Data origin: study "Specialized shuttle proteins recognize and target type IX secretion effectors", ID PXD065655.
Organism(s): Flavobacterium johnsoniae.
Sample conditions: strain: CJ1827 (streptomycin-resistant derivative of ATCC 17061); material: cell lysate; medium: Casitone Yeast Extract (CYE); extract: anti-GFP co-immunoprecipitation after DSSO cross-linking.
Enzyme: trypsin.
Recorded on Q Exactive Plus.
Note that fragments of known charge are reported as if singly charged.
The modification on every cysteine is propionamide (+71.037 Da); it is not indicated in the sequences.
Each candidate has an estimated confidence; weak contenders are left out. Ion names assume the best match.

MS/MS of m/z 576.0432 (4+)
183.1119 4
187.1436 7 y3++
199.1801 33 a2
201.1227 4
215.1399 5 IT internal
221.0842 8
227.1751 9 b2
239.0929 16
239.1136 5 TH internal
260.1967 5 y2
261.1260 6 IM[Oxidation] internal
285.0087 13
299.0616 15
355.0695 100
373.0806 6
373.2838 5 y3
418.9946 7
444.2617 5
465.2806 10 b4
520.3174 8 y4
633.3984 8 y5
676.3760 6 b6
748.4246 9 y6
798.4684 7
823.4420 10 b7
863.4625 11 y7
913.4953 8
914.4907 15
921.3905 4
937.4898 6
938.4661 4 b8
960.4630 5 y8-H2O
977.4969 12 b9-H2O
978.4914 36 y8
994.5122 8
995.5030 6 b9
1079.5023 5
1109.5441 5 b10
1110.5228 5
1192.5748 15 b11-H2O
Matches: {"IITHPNFN[Deamidated]GNTLDN[Deamidated]DIM[Oxidation]LIK": "tentative, 45%", "IITHPNFNGN[Deamidated]TLDN[Deamidated]DIM[Oxidation]LIK": "speculative, 35%", "IITHPNFNGNTLDN[Deamidated]DIM[Oxidation]LIK isolated at M+1": "speculative, 10%", "IITHPNFNGN[Deamidated]TLDNDIM[Oxidation]LIK isolated at M+1": "speculative, 5%"}
From protein: Trypsin (P00761)
Residues: 78-97
Neutral mass: 2300.144 Da